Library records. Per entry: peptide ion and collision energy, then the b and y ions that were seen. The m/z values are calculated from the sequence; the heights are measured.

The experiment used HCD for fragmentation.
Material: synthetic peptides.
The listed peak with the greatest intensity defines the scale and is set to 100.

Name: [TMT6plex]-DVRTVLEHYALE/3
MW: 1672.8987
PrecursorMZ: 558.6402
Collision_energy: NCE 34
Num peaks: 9
148.060 7 y1
261.145 9 y2
345.197 15 b1
457.287 2 b6++
521.808 41 b7++
590.338 100 b8++
671.869 14 b9++
707.388 13 b10++
1042.609 3 b7

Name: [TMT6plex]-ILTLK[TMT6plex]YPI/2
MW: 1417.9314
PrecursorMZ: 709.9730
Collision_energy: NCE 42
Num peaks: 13
229.155 31 y2
343.254 100 b1
392.218 4 y3
456.338 65 b2
514.368 91 b5++
557.386 75 b3
595.899 33 b6++
670.470 41 b4
749.476 20 y4
862.560 8 y5
963.608 14 y6
1027.728 6 b5
1076.692 10 y7

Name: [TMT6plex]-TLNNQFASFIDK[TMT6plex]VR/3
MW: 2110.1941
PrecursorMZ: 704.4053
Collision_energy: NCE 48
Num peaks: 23
175.119 53 y1
274.187 9 y2
316.226 23 y3++
331.218 100 b1
373.740 2 y4++
444.302 52 b2
503.816 1 y6++
547.332 2 y7++
558.345 57 b3
582.851 1 y8++
631.445 22 y3
656.385 3 y9++
672.388 28 b4
746.472 4 y4
800.446 16 b5
859.556 4 y5
919.514 4 b12++
947.515 3 b6
1006.625 3 y6
1018.552 2 b7
1093.657 6 y7
1164.694 5 y8
1311.762 2 y9

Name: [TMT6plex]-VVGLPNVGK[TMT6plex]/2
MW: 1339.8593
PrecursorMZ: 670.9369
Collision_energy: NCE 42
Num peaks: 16
329.239 87 b1
372.234 2 y5++
376.276 21 y1
428.307 37 b2
433.297 48 y2
485.328 100 b3
532.366 20 y3
598.413 44 b4
646.409 10 y4
743.461 86 y5
809.508 9 b6
856.545 5 y6
908.577 3 b7
913.567 12 y7
965.598 1 b8
1012.635 10 y8

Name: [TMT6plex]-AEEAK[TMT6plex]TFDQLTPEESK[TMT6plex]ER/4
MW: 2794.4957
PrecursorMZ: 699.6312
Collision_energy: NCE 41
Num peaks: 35
175.119 67 y1
301.207 27 b1
304.162 7 y2
331.213 4 y3++
374.729 38 y4++
430.250 35 b2
439.251 31 y5++
494.297 43 b5++
503.772 2 y6++
544.821 27 b6++
552.298 35 y7++
559.292 30 b3
602.822 9 y8++
618.355 12 b7++
630.330 16 b4
659.364 4 y9++
661.419 2 y3
675.869 100 b8++
723.393 12 y10++
739.898 39 b9++
746.411 3 y15+++
748.451 9 y4
780.907 2 y11++
789.425 2 y16+++
796.440 10 b10++
831.454 4 b16+++
846.964 5 b11++
854.441 2 y12++
874.469 7 b17+++
877.494 6 y5
904.965 2 y13++
1006.537 4 y6
1103.589 30 y7
1204.637 7 y8
1317.721 1 y9

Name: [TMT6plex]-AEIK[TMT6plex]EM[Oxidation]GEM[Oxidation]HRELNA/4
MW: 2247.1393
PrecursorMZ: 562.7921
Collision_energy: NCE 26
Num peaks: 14
204.098 22 y2
443.714 33 y7++
450.800 22 b4++
515.321 33 b5++
549.614 11 b10+++
588.839 11 b6++
601.648 11 b11+++
602.326 11 y5
617.349 11 b7++
644.662 22 b12+++
681.871 44 b8++
682.357 100 b13+++
720.371 78 b14+++
739.385 22 y6

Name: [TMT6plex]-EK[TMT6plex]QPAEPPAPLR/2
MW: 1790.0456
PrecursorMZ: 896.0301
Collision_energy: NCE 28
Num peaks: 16
175.119 7 y1
359.213 4 b1
385.256 4 y3
571.335 4 b6++
619.861 4 b7++
650.398 100 y6
703.906 5 b9++
716.471 6 b2
716.927 15 y11++
779.441 2 y7
808.974 2 b11++
844.529 16 b3
947.531 13 y9
1012.619 3 b5
1075.589 3 y10
1141.662 58 b6

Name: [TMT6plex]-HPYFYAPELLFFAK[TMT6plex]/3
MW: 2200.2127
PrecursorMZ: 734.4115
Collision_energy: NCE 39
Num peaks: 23
314.176 18 b3++
367.229 68 b1
376.276 76 y1
387.710 42 b4++
447.313 96 y2
464.282 4 b2
469.242 42 b5++
504.761 53 b6++
553.287 6 b7++
594.381 100 y3
597.360 2 y8++
617.808 40 b8++
627.345 23 b3
674.350 7 b9++
741.450 80 y4
774.414 31 b4
854.534 20 y5
937.477 35 b5
967.618 5 y6
1008.514 66 b6
1193.713 4 y8
1234.609 10 b8
1347.693 3 b9

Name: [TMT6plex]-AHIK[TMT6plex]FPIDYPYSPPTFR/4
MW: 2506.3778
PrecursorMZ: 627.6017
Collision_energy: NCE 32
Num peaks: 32
175.119 3 y1
260.648 2 y4++
301.207 2 b1
303.541 4 b4+++
309.174 17 y5++
352.564 14 b5+++
352.690 2 y6++
384.915 3 b6+++
422.609 6 b7+++
438.266 6 b2
454.808 15 b4++
460.952 55 b8+++
482.748 11 y8++
515.306 14 b9+++
520.288 19 y4
528.342 32 b5++
547.657 17 b10+++
551.350 2 b3
564.280 2 y9++
576.868 2 b6++
617.341 43 y5
633.410 9 b7++
690.924 100 b8++
704.373 43 y6
772.456 54 b9++
820.982 2 b10++
867.436 22 y7
902.514 5 b11++
946.030 2 b12++
964.489 24 y8
1127.552 2 y9
1242.579 2 y10

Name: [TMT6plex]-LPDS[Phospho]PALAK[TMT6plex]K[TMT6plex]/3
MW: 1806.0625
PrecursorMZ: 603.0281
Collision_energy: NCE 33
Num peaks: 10
343.254 28 b1
367.270 3 y2++
376.276 3 y1
402.789 8 y3++
459.331 8 y4++
494.850 2 y5++
543.376 100 y6++
555.334 12 b3
626.875 7 y7++
732.915 7 y9++